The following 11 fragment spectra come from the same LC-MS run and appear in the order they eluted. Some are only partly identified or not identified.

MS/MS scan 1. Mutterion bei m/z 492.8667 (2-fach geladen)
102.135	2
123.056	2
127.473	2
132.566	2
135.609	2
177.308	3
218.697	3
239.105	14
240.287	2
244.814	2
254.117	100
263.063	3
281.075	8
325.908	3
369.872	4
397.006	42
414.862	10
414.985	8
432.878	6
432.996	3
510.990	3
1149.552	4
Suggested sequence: no confident match

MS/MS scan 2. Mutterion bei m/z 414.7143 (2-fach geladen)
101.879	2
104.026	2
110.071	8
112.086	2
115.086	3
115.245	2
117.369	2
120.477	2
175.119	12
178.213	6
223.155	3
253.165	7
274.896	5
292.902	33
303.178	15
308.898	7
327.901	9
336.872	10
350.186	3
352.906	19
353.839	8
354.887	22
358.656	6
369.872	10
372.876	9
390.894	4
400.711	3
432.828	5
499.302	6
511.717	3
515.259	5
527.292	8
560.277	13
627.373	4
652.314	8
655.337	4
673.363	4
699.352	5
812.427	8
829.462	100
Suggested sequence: unassigned

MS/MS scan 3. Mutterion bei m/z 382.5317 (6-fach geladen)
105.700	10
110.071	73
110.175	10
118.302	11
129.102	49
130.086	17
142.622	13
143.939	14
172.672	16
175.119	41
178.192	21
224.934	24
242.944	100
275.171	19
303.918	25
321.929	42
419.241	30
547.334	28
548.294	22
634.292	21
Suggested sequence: unidentified

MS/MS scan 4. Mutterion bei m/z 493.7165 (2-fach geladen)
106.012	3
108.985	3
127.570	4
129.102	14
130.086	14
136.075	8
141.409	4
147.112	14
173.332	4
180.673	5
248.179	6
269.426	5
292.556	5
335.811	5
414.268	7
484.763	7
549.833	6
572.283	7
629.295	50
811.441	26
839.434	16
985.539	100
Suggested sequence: no peptide assigned

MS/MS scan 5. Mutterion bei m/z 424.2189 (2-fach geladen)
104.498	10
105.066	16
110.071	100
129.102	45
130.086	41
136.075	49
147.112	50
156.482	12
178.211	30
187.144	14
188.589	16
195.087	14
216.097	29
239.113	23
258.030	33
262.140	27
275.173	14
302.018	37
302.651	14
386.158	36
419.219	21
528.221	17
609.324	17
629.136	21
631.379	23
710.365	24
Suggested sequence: HTLAYDK
How sure: moderate, 75%
Alternative assignments: n/a
Peak identities: y1 +K = 147.112 | y2 +D = 262.140 | y5 +LAY = 609.324 | y6 +T = 710.365 | b2 +HT = 239.113 | y1-H2O = 129.102 | y1-NH3 = 130.086 | imm H = 110.071 | imm Y = 136.075

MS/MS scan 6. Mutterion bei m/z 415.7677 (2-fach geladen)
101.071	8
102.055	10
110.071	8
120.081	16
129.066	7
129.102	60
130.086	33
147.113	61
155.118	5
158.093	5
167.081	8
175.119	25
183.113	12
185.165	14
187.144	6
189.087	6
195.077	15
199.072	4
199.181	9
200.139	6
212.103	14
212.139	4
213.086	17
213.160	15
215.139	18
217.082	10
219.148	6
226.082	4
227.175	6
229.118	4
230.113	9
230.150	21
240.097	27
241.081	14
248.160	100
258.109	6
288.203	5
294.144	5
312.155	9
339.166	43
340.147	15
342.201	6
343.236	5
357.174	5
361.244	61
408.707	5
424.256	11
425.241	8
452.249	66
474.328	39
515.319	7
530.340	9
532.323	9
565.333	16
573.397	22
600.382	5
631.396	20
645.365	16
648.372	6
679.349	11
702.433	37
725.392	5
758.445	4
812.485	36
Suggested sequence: KAVLMIR
How sure: moderate, 80%
Alternative assignments: n/a
Peak identities: y1 +R = 175.119 | y2 +I = 288.203 | y4 +LM = 532.323 | y5 +V = 631.396 | y6 +A = 702.433 | b2 +KA = 200.139 | y1-NH3 = 158.093 | b2-NH3 = 183.113

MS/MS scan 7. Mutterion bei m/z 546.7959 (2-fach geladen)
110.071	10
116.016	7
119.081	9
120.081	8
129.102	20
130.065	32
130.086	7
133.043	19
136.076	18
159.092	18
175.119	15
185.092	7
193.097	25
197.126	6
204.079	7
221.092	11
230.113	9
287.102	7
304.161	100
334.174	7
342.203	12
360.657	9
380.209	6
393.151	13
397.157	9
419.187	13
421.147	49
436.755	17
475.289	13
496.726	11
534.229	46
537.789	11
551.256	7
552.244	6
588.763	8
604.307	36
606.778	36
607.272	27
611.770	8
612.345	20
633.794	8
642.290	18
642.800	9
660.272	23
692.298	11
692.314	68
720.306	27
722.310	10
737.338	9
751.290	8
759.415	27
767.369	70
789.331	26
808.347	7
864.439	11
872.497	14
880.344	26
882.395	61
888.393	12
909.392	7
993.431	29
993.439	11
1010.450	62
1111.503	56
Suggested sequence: GYLFHTVAGK
How sure: moderate, 65%
Alternative assignments: n/a
Peak identities: y5 = 475.289 | y6 +H = 612.345 | y7 +F = 759.415 | y7 2+ = 380.209 | y8 +L = 872.497 | y8 2+ = 436.755 | b2 +GY = 221.092 | b3 +L = 334.174 | y1-H2O = 129.102 | y1-NH3 = 130.086 | a2 = 193.097 | precursor-H2O 2+ = 537.789 | imm H = 110.071 | imm F = 120.081 | imm Y = 136.076

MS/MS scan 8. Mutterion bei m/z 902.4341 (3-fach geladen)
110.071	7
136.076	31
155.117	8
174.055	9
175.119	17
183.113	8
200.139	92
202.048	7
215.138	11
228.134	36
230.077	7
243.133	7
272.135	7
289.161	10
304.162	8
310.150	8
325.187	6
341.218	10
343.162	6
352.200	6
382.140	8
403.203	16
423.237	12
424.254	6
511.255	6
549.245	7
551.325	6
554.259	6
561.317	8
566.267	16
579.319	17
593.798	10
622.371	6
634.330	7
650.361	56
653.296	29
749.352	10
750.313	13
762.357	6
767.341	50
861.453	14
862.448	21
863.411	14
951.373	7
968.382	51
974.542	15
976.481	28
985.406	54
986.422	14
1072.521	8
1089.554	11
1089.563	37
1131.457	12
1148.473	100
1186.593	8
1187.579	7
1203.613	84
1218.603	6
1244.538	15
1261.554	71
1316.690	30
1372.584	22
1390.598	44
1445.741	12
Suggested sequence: unidentified

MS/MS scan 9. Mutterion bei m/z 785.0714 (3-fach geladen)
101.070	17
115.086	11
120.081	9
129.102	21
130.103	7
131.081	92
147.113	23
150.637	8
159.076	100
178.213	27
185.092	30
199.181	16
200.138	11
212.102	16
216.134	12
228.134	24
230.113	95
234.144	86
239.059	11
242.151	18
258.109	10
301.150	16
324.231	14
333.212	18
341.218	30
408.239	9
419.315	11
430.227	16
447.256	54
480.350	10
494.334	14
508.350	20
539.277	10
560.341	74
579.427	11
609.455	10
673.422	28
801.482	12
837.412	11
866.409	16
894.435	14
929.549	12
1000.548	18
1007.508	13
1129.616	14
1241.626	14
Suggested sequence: no confident match

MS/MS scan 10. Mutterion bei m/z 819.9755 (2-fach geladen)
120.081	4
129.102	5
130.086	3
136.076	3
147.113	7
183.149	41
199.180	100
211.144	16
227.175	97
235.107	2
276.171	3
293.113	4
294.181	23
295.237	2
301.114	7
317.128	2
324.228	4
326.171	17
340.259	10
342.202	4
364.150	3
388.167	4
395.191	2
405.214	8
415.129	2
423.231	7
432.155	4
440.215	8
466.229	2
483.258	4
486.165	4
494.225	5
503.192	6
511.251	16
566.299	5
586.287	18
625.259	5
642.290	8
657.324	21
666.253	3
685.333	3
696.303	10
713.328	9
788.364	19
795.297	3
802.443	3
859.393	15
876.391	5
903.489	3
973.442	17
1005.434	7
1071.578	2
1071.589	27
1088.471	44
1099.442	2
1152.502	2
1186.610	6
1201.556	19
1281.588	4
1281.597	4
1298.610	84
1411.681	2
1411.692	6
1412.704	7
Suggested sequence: LLLLDPATGELQLSR
How sure: low, 40%
Alternative assignments: n/a
Peak identities: y7 = 802.443 | y8 +T = 903.489 | y10 +PA = 1071.578 | y11 +D = 1186.610 | b2 +LL = 227.175 | b3 +L = 340.259 | a2 = 199.180 | internal-LDP = 326.171 | internal-LLD = 342.202

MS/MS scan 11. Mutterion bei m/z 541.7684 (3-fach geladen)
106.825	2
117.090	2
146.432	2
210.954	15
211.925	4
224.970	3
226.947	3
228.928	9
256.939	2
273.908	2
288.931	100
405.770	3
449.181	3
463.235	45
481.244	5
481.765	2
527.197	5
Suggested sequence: unknown

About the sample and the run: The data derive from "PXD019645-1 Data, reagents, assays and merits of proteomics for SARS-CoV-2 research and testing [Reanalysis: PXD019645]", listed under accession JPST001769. Enzyme: trypsin. Tandem mass spectra were obtained on Orbitrap Fusion Lumos.